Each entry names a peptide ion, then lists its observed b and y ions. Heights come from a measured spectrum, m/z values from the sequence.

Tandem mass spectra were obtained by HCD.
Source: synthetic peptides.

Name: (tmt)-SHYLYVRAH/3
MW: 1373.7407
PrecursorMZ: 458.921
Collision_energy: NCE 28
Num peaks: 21
156.077 37 y1+
227.114 3 y2+
227.634 10 b2++
309.166 33 b3++
317.202 5 b1+
323.177 4 y5++
365.708 16 b4++
379.719 6 y6++
383.215 5 y3+
447.240 5 b5++
454.261 100 b2+
461.251 7 y7++
482.283 22 y4+
574.824 9 b7++
610.343 13 b8++
617.324 32 b3+
645.347 93 y5+
730.409 7 b4+
758.431 43 y6+
893.472 1 b5+
921.494 6 y7+

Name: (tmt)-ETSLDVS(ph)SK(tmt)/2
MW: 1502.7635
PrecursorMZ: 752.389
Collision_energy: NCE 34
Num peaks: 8
359.213 41 b1+
376.276 54 y1+
460.260 21 b2+
463.308 37 y2+
547.292 32 b3+
660.377 24 b4+
775.404 100 b5+
874.472 12 b6+

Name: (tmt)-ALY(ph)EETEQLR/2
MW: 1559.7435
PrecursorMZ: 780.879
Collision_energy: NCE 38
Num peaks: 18
175.119 100 y1+
288.203 21 y2+
301.207 91 b1+
414.291 49 b2+
416.262 54 y3+
545.304 17 y4+
646.352 36 y5+
657.321 24 b3+
775.394 22 y6+
786.364 32 b4+
904.437 11 y7+
915.406 36 b5+
1016.454 10 b6+
1145.496 20 b7+
1147.467 12 y8+
1260.551 19 y9+
1273.555 15 b8+
1386.639 17 b9+

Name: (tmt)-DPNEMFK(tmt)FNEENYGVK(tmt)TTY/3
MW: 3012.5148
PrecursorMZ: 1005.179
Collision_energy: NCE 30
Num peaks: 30
345.197 100 b1+
442.250 1 b2+
556.293 4 b3+
660.855 19 b7++
685.335 10 b4+
734.389 11 b8++
741.434 17 y4+
791.410 14 b9++
816.376 4 b5+
840.503 4 y5+
855.932 21 b10++
897.524 19 y6+
920.453 19 b11++
963.444 7 b6+
977.474 20 b12++
1026.046 7 y13++
1059.006 13 b13++
1060.588 8 y7+
1087.517 7 b14++
1099.580 4 y14++
1137.051 9 b15++
1165.101 7 y15++
1174.631 10 y8+
1229.622 3 y16++
1286.643 2 y17++
1303.673 6 y9+
1335.170 39 y18++
1432.716 3 y10+
1546.759 4 y11+
1693.827 3 y12+

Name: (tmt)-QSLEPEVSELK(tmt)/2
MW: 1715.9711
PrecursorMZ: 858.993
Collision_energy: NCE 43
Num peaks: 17
358.229 92 b1+
376.276 58 y1+
445.261 100 b2+
489.360 33 y2+
558.345 43 b3+
618.402 9 y3+
687.387 51 b4+
705.434 19 y4+
784.440 3 b5+
804.503 9 y5+
913.483 12 b6+
933.545 2 y6+
1030.598 17 y7+
1099.583 1 b8+
1159.641 2 y8+
1228.626 1 b9+
1359.757 1 y10+